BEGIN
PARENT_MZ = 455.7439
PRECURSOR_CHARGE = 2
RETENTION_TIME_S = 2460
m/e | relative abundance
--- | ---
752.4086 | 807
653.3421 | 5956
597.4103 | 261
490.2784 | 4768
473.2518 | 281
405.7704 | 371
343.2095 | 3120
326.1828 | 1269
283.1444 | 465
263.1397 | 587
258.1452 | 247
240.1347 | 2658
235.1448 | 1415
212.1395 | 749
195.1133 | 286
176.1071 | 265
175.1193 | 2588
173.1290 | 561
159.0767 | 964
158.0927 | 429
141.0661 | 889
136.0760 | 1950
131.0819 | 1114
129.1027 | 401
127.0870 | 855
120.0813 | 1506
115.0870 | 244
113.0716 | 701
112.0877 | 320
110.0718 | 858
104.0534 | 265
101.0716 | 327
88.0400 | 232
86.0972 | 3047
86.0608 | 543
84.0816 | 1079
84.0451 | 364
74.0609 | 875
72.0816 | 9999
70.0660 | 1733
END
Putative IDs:
#1 GTVYFPAR	99%
Modifications: none | Formula: C43H63N11O11 | Mass error: +2.6 ppm | Matched intensity: 79% | Cleavages seen: 5 of 7 | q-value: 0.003 | Neutral mass: 909.473 Da
Peak identities: 175.1193 = y1 +R; 343.2095 = y3 +PA; 490.2784 = y4 +F; 653.3421 = y5 +Y; 752.4086 = y6 +V; 159.0767 = b2 +GT; 258.1452 = b3 +V; 158.0927 = y1-NH3; 326.1828 = y3-NH3; 473.2518 = y4-NH3; 141.0661 = b2-H2O; 240.1347 = b3-H2O; 131.0819 = a2; 235.1448 = internal-VY-CO; 263.1397 = internal-VY; 70.0660 = Imm-P; 72.0816 = Imm-V; 74.0609 = Imm-T; 112.0877 = Imm-R-NH3; 120.0813 = Imm-F; 136.0760 = Imm-Y

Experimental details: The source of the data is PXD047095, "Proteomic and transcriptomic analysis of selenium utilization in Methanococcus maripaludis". The biological material was derived from Methanococcus maripaludis. Sample conditions: strain: JJ (DSM 2067); genome: CP026606; material: cells; medium: McSe medium. Protease for the digest: trypsin. Measured on Q Exactive (HCD).